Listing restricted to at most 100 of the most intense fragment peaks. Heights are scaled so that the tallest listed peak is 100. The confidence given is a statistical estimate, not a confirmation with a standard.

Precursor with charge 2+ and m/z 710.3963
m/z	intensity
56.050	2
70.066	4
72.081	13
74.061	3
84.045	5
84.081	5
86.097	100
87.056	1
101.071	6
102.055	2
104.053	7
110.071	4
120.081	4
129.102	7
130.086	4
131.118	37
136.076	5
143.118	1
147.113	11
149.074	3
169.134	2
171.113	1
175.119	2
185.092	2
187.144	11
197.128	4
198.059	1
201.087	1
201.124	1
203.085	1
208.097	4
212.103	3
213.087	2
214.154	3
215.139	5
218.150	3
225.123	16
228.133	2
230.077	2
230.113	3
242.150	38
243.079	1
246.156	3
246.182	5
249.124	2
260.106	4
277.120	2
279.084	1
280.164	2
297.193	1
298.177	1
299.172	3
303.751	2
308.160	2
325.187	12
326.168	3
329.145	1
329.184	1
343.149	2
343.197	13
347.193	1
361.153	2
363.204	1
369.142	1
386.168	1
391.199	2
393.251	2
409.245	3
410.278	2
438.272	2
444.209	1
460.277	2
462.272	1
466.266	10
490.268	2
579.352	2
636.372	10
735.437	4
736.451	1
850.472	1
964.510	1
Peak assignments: y1 147.113 | y2 246.182 | y3 409.245 | y4 466.266 | y5 579.352 | y6 636.372 | y7 735.437 | y8 850.472 | y9 964.510 | b2 242.150 | b3 343.197 | y1-H2O 129.102 | y1-NH3 130.086 | b2-NH3 225.123 | b3-H2O 325.187 | b3-NH3 326.168 | b4-H2O 438.272 | a2 214.154 | internal-GL-CO 143.118 | internal-GL 171.113 | internal-TI-CO 187.144 | internal-TI-H2O 197.128 | internal-QT-H2O 212.103 | internal-TI 215.139 | internal-IN 228.133 | internal-ND 230.077 | internal-QT 230.113 | internal-NDV 329.145 | internal-TIN 329.184 | internal-NDVG 386.168 | internal-GLGY 391.199 | internal-TIND 444.209 | imm. V 72.081 | imm. T 74.061 | imm. Q-NH3 84.045 | imm. K-NH3 84.081 | imm. L/I 86.097 | imm. N 87.056 | imm. Q 101.071 | imm. Y 136.076
Candidate: LQTINDVGLGYVK
Assignment confidence: 99%
Mods: none
Elemental formula: C64H106N16O20
Calculated monoisotopic mass: 1418.7769 Da
Explained intensity: 72%
Bond coverage: 11 of 12
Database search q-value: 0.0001
Protein's organism: Fructobacillus tropaeoli
Precursor neutral mass: 1418.778 Da

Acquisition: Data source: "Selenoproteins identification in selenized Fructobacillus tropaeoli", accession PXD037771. In terms of species, the sample is from Fructobacillus tropaeoli. The sample: strain: CRL 2034; material: cell-free extract; medium: MRSf; time: 24 h growth; extract: size-exclusion chromatography selenium peak fraction, trypsin digest. Protease used: trypsin. Peptides were fragmented with HCD and the spectra were recorded on Q Exactive HF.